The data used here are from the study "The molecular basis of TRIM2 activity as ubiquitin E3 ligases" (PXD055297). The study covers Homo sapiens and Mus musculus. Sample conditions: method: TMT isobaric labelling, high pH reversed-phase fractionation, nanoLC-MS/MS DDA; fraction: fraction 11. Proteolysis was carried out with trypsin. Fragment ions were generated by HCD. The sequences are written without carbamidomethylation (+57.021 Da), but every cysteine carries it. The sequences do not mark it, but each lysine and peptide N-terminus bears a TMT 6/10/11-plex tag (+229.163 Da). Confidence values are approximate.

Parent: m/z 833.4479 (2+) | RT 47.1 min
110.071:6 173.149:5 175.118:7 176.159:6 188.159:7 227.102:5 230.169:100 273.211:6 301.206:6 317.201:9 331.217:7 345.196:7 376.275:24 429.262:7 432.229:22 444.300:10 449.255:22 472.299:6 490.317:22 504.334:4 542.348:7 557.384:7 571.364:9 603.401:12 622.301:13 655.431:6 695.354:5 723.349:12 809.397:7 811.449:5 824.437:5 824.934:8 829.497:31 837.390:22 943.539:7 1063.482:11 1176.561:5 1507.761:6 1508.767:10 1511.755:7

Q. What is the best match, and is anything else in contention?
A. SDW[Trp->Kynurenin]TNPEINK
Assignment confidence: probable, 90%
Alternative assignments: -

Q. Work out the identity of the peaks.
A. 376.275: y(1) +K | 490.317: y(2) +N | 603.401: y(3) +I | 829.497: y(5) +PE | 943.539: y(6) +N | 317.201: b(1) +S | 432.229: b(2) +D | 622.301: b(3) +W[Trp->Kynurenin] | 723.349: b(4) +T | 837.390: b(5) +N | 1063.482: b(7) +PE | 1176.561: b(8) +I | 695.354: a(4) | 809.397: a(5) | 824.437: parent-H2O^2+ | 824.934: parent-NH3^2+ | 227.102: internal PE | 230.169: intact tag

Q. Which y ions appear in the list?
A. y1, y2, y3, y5 and y6.

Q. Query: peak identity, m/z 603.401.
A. m/z 603.401 is due to y(3), that is, the last 3 residues (INK), charge 1+.

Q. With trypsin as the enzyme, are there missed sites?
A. Zero missed sites.